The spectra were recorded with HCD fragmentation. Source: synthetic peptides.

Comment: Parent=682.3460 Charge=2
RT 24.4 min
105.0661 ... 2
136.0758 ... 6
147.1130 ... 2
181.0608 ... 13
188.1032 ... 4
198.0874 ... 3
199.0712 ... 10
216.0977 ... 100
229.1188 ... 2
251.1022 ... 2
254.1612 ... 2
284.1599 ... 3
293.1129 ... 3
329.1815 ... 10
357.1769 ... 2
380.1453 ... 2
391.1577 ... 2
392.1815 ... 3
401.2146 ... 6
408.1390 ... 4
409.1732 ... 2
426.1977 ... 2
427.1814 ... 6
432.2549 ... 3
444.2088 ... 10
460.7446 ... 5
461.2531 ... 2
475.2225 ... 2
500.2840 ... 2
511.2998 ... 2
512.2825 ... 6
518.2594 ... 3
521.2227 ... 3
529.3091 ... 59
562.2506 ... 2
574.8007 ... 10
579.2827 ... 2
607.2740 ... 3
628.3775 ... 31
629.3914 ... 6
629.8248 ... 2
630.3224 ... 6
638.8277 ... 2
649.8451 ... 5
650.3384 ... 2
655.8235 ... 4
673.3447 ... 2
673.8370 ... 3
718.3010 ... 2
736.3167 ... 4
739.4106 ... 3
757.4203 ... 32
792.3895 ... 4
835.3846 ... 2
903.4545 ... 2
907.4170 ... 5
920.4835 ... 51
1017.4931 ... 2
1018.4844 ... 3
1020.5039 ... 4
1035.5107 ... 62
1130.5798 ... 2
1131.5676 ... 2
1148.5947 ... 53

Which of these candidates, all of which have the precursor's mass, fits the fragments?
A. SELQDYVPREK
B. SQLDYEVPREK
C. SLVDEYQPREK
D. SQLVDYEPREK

Best fit: B
Matches (b and y ions) = 7 for A, 18 for B, 6 for C and 11 for D.

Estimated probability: 99%
Fragment matches: y(1) = 147.1130; y(3) = 432.2549; y(4) = 529.3091; y(5) = 628.3775; y(6) = 757.4203; y(7) = 920.4835; y(7) 2+ = 460.7446; y(8) = 1035.5107; y(8) 2+ = 518.2594; y(9) = 1148.5947; y(9) 2+ = 574.8007; y(10) 2+ = 638.8277; b(2) = 216.0977; b(3) = 329.1815; b(4) = 444.2088; b(5) = 607.2740; b(6) = 736.3167; b(7) = 835.3846; y(4)-H2O = 511.2998; y(4)-NH3 = 512.2825; y(6)-H2O = 739.4106; y(7)-NH3 = 903.4545; y(8)-H2O = 1017.4931; y(8)-NH3 = 1018.4844; y(9)-H2O = 1130.5798; y(9)-NH3 = 1131.5676; y(10)-H2O 2+ = 629.8248; y(10)-NH3 2+ = 630.3224; b(2)-H2O = 198.0874; b(2)-NH3 = 199.0712; b(4)-H2O = 426.1977; b(4)-NH3 = 427.1814; b(6)-H2O = 718.3010; a(2) = 188.1032; precursor-H2O 2+ = 673.3447; precursor-NH3 2+ = 673.8370; internal LD = 229.1188; internal PR = 254.1612; internal YE = 293.1129; internal QLD = 357.1769; internal LDY = 392.1815; internal DYE = 408.1390; internal LDYE = 521.2227; imm(Y) = 136.0758